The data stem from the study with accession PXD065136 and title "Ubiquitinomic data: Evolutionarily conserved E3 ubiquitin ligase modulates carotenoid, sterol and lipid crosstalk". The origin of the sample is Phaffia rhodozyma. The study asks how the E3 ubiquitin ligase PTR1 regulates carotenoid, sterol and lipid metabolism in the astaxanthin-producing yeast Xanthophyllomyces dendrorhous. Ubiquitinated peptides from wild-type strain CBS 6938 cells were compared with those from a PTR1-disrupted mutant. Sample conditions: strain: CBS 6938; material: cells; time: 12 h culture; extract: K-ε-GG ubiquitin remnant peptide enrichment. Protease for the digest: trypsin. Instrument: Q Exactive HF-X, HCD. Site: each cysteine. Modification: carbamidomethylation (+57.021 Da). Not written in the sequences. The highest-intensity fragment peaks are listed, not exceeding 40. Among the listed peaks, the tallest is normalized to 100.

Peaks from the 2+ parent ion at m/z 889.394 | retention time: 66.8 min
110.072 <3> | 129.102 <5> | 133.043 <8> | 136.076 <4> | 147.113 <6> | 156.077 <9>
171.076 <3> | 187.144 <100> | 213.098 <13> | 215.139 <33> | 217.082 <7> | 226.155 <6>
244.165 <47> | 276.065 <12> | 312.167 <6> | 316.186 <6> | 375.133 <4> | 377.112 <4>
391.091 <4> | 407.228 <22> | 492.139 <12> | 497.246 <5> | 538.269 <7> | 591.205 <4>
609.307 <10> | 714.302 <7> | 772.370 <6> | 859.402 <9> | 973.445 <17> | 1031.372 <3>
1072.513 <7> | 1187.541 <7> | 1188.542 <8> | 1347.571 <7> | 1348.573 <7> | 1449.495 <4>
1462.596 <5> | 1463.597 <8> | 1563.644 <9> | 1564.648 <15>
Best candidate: TITDCDVNSYAMYPK
Posterior probability: 99%
Calculated monoisotopic mass: 1776.7699 Da
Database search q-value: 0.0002
Organism: Phaffia rhodozyma
Precursor neutral mass: 1776.773 Da
Identified fragments: {"a(2)": 187.144, "y(2)": 244.165, "b(2)": 215.139, "y(3)": 407.228, "y(8)": 973.445, "y(13) iso1": 1564.648, "int. TDCD": 492.139, "int. DC": 276.065, "y(5)": 609.307, "y(13)": 1563.644, "y(7)": 859.402, "y(10) iso1": 1188.542, "y(12) iso1": 1463.597, "immonium C(cam)": 133.043, "y(9)": 1072.513, "int. TD": 217.082, "y(10)": 1187.541, "y(11) iso1": 1348.573, "y(4)": 538.269, "y(11)": 1347.571, "y(1)": 147.113, "y(2)-H2O": 226.155, "b(3)": 316.186, "y(6)": 772.370, "y(1)-H2O": 129.102, "y(12)": 1462.596, "immonium Y": 136.076, "int. TDC": 377.112, "int. DCD": 391.091, "int. CDV": 375.133}